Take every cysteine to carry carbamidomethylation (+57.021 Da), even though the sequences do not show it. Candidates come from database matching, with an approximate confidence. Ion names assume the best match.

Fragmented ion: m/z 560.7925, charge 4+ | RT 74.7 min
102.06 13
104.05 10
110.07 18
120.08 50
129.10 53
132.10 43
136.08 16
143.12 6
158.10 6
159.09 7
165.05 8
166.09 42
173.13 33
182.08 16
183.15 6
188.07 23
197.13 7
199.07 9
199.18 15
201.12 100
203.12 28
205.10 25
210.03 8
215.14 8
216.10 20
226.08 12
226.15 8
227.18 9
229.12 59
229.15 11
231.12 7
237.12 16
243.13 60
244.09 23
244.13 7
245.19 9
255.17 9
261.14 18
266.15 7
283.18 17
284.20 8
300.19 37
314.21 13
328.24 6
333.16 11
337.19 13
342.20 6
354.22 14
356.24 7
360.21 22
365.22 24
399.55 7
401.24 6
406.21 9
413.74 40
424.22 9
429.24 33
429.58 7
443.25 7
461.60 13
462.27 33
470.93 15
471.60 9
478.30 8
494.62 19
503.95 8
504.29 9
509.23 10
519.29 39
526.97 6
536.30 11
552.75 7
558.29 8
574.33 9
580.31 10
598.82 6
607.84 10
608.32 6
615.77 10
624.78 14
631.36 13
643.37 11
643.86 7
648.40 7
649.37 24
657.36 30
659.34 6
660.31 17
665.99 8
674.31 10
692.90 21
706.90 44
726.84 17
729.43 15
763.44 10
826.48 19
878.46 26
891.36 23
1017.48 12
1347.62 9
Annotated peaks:
mz,ion
102.06,imm E
110.07,imm H
132.10,y1
136.08,imm Y
227.18,y2-H2O
245.19,y2
314.21,y3-H2O
509.23,b9++
552.75,b10++
615.77,b12-H2O++
624.78,b12++
660.31,b6
665.99,b20+++
674.31,b13++
1017.48,b9
1347.62,b13
Match: HGYSKSEDLSSGVPKPPAASIL (confidence 0.90)
PTMs: none; Elemental formula: C99H158N26O33; Calculated monoisotopic mass: 2239.1485 Da; Precursor mass error: -3.4 ppm; Share of listed intensity explained: 13%; Bond coverage: 7 of 21; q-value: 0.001; Protein: Ras/Rap GTPase-activating protein SynGAP (SYNGAP1, Q96PV0); Taxon: Homo sapiens; Order not fixed by the main ion series: H1-S6, E7-L9, S11-G12, P14-S20
Looks chimeric with: RSELERESKVVVPPLPGKAF, 4+, precursor 560.32. Ions: y1 166.09, y2 237.12, y3 365.22, y5 519.29, y7 729.43, y8 826.48

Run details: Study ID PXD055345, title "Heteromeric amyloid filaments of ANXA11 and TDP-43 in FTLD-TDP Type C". The material is from Homo sapiens. Conditions of this sample: material: prefrontal cortex, sarkosyl-insoluble filament extract; clinical group: FTLD-TDP type C; extract: sarkosyl-insoluble, chymotrypsin digest; fraction: 1. The proteins underwent chymotrypsin digestion. Spectra were recorded on Q Exactive Plus using HCD fragmentation.